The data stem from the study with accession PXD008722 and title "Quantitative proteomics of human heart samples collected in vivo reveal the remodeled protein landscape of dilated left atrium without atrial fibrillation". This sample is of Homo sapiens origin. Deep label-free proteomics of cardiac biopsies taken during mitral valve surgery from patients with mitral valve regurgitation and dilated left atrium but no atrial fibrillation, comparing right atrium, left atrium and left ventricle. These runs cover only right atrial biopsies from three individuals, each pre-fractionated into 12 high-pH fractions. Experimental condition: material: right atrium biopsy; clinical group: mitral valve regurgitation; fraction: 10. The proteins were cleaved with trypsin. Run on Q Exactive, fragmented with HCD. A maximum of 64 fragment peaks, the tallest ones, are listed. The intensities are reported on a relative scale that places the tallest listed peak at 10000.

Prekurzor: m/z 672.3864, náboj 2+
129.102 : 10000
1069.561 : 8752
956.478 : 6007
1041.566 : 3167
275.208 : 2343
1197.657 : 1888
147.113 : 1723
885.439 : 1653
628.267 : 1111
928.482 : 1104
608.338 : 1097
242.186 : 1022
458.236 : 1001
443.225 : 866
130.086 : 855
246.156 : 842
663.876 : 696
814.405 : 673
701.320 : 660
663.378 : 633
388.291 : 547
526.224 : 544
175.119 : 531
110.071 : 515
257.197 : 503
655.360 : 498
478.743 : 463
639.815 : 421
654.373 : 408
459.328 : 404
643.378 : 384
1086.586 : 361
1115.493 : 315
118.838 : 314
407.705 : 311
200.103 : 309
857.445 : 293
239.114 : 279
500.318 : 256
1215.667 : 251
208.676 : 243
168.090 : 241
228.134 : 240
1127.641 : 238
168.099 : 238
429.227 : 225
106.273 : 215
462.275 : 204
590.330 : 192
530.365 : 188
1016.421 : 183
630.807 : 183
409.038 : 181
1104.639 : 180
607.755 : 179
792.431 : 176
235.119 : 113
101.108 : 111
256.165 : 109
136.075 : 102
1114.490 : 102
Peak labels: 147.113 is y1, 275.208 is y2, 388.291 is y3, 459.328 is y4, 530.365 is y5, 200.103 is b2, 701.320 is b6, 814.405 is b7, 407.705 is b7 2+, 885.439 is b8, 443.225 is b8 2+, 956.478 is b9, 478.743 is b9 2+, 1069.561 is b10, 1197.657 is b11, 129.102 is y1-H2O, 130.086 is y1-NH3, 257.197 is y2-H2O, 1127.641 is y10-NH3, 590.330 is b11-H2O 2+, 857.445 is a8, 928.482 is a9, 1041.566 is a10, 663.378 is parent-H2O 2+, 663.876 is parent-NH3 2+, 242.186 is internal LK, 256.165 is internal LAA, 101.108 is imm(K)
Assignment: AQSREQ[+0.9840]LAALKK
Certainty: very likely, 95%
Monoisotopic mass: 1342.7569 Da
Share of listed intensity explained: 79%
Cleavages seen: 7 of 11
From protein: ATPase inhibitor, mitochondrial (ATP5IF1, Q9UII2)
Protein's organism: Homo sapiens
Measured neutral mass: 1342.758 Da
Order not fixed by the main ion series: A1-Q2, S3-Q6